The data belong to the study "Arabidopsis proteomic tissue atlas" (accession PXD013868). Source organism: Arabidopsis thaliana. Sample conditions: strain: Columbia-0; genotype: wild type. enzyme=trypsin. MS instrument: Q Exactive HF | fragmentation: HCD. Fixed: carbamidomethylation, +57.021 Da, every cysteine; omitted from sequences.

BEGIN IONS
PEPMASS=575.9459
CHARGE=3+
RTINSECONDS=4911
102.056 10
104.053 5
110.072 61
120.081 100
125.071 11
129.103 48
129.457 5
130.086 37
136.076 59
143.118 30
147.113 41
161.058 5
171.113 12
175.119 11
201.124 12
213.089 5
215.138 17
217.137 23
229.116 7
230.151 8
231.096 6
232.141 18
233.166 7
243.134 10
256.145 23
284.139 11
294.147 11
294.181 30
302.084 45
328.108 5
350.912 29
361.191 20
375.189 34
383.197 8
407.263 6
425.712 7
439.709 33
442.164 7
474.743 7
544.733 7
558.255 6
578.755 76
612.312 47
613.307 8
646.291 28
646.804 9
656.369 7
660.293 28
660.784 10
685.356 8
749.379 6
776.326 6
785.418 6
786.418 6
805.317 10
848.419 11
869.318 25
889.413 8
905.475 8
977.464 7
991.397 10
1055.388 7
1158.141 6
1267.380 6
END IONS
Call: [+42.0106]-ANRIDHEYDYLFK
Match confidence: 99%
Modifications: acetylation on the N-terminus | Chemical formula: C79H112N20O24 | Calculated monoisotopic mass: 1724.8158 Da | Mass error: +0.0 ppm | Cleavages seen: 8 of 12 | Protein's organism: Arabidopsis thaliana | Residues whose order the peaks leave open: A1-D5
Peaks accounted for: Imm-F = 120.081, b9(2+) = 578.755, Imm-H = 110.072, Imm-Y = 136.076, y1-18 = 129.103, b5 = 612.312, y1 = 147.113, y1-17 = 130.086, b6(2+) = 375.189, b7(2+) = 439.709, y2 = 294.181, b10(2+) = 660.293, internal ID-28 = 201.124, y6 = 848.419, Imm-E = 102.056, y5 = 685.356, internal YDY = 442.164, internal ID = 229.116, y7 = 977.464, y3 = 407.263